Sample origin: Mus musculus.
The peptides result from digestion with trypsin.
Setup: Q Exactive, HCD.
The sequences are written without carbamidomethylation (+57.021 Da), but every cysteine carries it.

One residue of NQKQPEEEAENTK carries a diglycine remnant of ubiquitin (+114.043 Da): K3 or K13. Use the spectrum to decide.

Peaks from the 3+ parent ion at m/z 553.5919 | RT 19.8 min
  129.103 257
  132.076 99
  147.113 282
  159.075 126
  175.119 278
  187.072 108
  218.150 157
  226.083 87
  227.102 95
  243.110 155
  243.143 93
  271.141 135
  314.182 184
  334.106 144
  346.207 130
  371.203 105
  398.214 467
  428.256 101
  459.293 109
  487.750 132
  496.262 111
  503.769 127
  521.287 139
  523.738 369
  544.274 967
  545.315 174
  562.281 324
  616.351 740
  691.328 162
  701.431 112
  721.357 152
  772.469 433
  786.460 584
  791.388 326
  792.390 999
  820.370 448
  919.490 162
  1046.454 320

Take y9++ at 523.738, y5+ at 562.281 and y7+ at 820.370: this evidence fits K3 and not K13. The modification resides on K3; written in full, NQK(gg)QPEEEAENTK.

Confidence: 0.99
Identified fragments: 147.11 [y1+] | 562.28 [y5+] | 691.33 [y6+] | 820.37 [y7+] | 1046.45 [y9+] | 523.74 [y9++] | 243.11 [b2+] | 129.10 [y1-H2O+] | 544.27 [y5-H2O+] | 226.08 [b2-NH3+]